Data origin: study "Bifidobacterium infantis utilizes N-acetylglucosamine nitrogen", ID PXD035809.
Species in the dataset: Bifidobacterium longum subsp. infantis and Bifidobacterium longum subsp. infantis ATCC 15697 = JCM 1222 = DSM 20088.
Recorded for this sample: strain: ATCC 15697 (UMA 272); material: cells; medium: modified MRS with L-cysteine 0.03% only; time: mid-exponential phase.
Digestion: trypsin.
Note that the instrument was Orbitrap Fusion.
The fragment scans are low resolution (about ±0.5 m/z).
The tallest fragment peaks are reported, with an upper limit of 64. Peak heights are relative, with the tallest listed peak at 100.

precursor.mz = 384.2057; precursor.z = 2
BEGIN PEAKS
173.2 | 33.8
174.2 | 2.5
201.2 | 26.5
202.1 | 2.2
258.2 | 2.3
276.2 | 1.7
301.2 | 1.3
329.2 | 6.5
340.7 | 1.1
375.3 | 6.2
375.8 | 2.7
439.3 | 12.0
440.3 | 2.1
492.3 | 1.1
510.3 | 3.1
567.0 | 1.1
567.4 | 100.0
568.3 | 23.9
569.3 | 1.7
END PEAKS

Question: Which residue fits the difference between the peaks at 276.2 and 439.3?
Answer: A residue mass of 163.1, that of tyrosine (Y), matches the observed gap of 163.1.

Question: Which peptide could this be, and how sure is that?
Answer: {"SLGAYTR": "secure, 99%"}

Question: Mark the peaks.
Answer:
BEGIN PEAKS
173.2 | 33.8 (a_2)
174.2 | 2.5 (unassigned)
201.2 | 26.5 (b_2)
202.1 | 2.2 (unassigned)
258.2 | 2.3 (unassigned)
276.2 | 1.7 (y_2)
301.2 | 1.3 (unassigned)
329.2 | 6.5 (b_4)
340.7 | 1.1 (unassigned)
375.3 | 6.2 (prec-18^2+)
375.8 | 2.7 (unassigned)
439.3 | 12.0 (y_3)
440.3 | 2.1 (y_3 M+1)
492.3 | 1.1 (unassigned)
510.3 | 3.1 (y_4)
567.0 | 1.1 (unassigned)
567.4 | 100.0 (y_5)
568.3 | 23.9 (y_5 M+1)
569.3 | 1.7 (unassigned)
END PEAKS

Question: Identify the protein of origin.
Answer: Fructose-6-phosphate phosphoketolase (Blon_1722, B7GSW8, Bifidobacterium longum), residues 414 to 420.

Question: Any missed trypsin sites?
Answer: No, none.

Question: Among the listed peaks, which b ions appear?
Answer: b2 and b4.